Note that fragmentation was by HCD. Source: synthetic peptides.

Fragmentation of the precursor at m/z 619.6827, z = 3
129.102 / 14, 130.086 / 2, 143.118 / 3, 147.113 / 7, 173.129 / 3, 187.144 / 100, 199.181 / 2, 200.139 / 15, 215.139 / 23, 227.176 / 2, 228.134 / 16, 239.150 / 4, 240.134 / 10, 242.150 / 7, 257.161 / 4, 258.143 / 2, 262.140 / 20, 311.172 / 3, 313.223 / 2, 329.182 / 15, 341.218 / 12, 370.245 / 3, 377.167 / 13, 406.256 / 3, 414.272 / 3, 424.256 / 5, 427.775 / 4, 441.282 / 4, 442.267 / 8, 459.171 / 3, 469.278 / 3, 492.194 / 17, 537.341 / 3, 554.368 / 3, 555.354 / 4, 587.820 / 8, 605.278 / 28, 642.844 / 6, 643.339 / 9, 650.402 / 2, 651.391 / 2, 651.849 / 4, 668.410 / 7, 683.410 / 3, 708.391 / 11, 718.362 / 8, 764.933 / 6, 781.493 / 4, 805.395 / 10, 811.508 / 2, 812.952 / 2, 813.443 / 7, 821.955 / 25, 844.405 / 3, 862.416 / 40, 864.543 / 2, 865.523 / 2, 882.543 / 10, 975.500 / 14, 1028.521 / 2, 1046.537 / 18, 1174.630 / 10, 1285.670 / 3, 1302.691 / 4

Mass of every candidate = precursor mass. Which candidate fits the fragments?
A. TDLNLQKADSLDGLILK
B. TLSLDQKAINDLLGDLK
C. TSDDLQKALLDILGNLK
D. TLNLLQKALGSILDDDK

Result: D, TLNLLQKALGSILDDDK.

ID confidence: 0.99
Peaks accounted for: 187.144 (a2), 862.416 (y8), 605.278 (y5), 821.955 (y15^2), 215.139 (b2), 262.140 (y2), 1046.537 (y10), 492.194 (y4), 228.134 (internal LN), 329.182 (b3), 200.139 (internal KA), 975.500 (y9), 129.102 (y1-H2O), 377.167 (y3), 341.218 (internal LNL), 708.391 (y13^2), 882.543 (b8), 805.395 (y7), 240.134 (internal LGS-H2O), 1174.630 (y11), 643.339 (y12-NH3^2), 587.820 (y11^2), 442.267 (b4), 718.362 (y6), 813.443 (y15-NH3^2), 242.150 (internal LQ), 147.113 (y1), 764.933 (y14^2), 642.844 (y12-H2O^2), 424.256 (b4-H2O), 441.282 (internal LQKA), 257.161 (internal QK), 555.354 (b5), 1302.691 (y12), 651.849 (y12^2), 469.278 (internal NLLQ), 844.405 (y8-H2O), 459.171 (internal LDDD), 311.172 (b3-H2O), 683.410 (b6), 414.272 (a4), 370.245 (internal LQK), 1285.670 (y12-NH3), 537.341 (b5-H2O), 406.256 (b7^2), 811.508 (b7), 227.176 (internal LL), 199.181 (internal LL-CO), 812.952 (y15-H2O^2), 130.086 (y1-NH3), 313.223 (internal KAL), 1028.521 (y10-H2O), 258.143 (internal LGS), 865.523 (b8-NH3)